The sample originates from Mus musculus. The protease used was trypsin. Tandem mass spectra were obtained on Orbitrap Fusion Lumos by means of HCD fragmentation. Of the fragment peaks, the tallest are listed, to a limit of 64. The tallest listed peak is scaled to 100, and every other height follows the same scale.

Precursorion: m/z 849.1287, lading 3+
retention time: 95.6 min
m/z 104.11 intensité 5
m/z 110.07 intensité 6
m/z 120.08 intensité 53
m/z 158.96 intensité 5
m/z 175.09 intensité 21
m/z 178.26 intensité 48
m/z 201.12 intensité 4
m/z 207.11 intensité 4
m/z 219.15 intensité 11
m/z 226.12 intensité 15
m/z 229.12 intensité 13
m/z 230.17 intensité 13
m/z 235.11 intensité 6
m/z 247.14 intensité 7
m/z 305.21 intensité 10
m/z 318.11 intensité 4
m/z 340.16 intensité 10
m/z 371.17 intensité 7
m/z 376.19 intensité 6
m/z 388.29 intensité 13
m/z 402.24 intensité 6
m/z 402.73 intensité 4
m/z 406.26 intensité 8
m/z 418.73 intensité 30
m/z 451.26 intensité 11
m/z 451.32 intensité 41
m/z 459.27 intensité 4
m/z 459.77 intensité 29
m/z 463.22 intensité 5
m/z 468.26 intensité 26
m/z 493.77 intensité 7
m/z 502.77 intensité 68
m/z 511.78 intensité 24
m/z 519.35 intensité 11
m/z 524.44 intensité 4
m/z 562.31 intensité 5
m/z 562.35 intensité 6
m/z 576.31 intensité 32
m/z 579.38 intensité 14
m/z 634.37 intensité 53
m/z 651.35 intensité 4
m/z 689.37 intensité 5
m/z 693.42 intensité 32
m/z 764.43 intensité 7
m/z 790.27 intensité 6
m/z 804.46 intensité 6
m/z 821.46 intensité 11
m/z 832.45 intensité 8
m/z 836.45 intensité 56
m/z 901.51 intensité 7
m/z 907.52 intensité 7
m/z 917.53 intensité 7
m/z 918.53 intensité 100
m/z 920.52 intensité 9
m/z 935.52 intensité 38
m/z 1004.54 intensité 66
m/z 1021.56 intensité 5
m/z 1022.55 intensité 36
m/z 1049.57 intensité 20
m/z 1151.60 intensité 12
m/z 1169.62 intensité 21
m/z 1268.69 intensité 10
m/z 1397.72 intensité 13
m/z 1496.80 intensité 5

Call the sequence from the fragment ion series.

At charge 3+, a precursor m/z of 849.1287 gives a neutral mass of 2544.364 Da.

The y-ion series, read from the C-terminus, with a start of 19.018 (water plus a proton):
y1 451.32: +432.30 = K(+304.21)
y2 579.38: +128.06 = Q
y3 693.42: +114.04 = N
y5 918.53: +225.11 = a gap, perhaps P + Q
y6 1049.57: +131.04 = M
Spacing between the final y ion and MH+: 1495.80 = a gap, left open

b series, read from the N-terminus, beginning at a proton (1.007):
b1 406.26: +405.25 = T with the terminal +304.21
b2 519.35: +113.09 = L/I
b3 634.37: +115.02 = D
b ion 836.45: +202.08 = a gap, perhaps A + M, or T + T
b ion 935.52: +99.07 = V
b ion 1022.55: +87.03 = S
b ion 1169.62: +147.07 = F
b ion 1268.69: +99.07 = V
b ion 1397.72: +129.03 = E
b ion 1496.80: +99.08 = V

Putting the steps together: (tmtpro)-TLD{202.08}VSFVEVM{225.11}NQK(tmtpro). This is not a full sequence. Leu and Ile weigh the same, so both are written L.

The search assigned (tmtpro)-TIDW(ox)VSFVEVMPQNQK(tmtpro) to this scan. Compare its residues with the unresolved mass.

202.08 Da is W(ox), whose residues add up to 202.074.
225.11 Da is PQ, whose residues add up to 225.111.
The peptide's calculated mass is 2544.354 Da.

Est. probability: 0.90
Fragment ions: imm. F at 120.08, int(ID-CO) at 201.12, int(SF-CO) at 207.11, int(FV-CO) at 219.15, int(PQ) at 226.12, int(ID) at 229.12, int(SF) at 235.11, int(FV) at 247.14, tag ion at 305.21, int(DW(ox)) at 318.11, int(PQN) at 340.16, int(QNQ) at 371.17, int(FVE) at 376.19, y4-NH3++ at 402.73, b1+ at 406.26, y5-NH3++ at 451.26, y1+ at 451.32, y5++ at 459.77, int(SFVE) at 463.22, b2+ at 519.35, y2-NH3+ at 562.35, y2+ at 579.38, b3+ at 634.37, y3+ at 693.42, b4+ at 836.45, y5-NH3+ at 901.51, a5+ at 907.52, y5+ at 918.53, b5+ at 935.52, b6-H2O+ at 1004.54, b6+ at 1022.55, y6+ at 1049.57, b7-H2O+ at 1151.60, b7+ at 1169.62, b8+ at 1268.69, b9+ at 1397.72, b10+ at 1496.80